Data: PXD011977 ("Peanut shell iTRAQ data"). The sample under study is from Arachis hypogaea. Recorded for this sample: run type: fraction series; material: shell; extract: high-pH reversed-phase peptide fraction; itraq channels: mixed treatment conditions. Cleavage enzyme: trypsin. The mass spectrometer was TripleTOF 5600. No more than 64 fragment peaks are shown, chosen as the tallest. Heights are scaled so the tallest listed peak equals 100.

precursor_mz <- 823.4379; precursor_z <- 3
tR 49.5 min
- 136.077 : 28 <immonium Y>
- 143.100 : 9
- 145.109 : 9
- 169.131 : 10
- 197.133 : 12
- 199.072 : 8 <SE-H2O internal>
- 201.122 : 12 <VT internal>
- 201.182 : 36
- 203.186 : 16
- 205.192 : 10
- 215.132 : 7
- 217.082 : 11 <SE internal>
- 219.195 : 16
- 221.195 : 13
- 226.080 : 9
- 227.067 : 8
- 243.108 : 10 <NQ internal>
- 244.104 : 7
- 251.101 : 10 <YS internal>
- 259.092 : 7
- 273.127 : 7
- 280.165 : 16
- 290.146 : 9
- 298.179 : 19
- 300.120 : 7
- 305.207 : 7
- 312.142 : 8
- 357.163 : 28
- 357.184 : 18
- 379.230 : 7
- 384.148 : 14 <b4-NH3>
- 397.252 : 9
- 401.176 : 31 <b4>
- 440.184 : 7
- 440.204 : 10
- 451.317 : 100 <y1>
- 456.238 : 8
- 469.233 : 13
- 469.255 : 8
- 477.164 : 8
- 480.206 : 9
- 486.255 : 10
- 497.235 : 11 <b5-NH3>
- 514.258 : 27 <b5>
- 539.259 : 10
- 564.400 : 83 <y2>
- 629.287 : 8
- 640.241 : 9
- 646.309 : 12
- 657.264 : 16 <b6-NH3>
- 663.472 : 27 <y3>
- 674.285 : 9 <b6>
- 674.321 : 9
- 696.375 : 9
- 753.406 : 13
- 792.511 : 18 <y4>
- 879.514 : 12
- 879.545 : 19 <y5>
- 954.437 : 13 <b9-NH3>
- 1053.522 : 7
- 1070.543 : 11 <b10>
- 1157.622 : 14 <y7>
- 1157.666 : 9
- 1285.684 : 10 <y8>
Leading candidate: TGNQIC(cam)PVTVLQDYSEVIK(itraq8), 99%
Calculated monoisotopic mass: 2467.2935 Da | Matched intensity: 50% | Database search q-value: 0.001 | Measured neutral mass: 2467.292 Da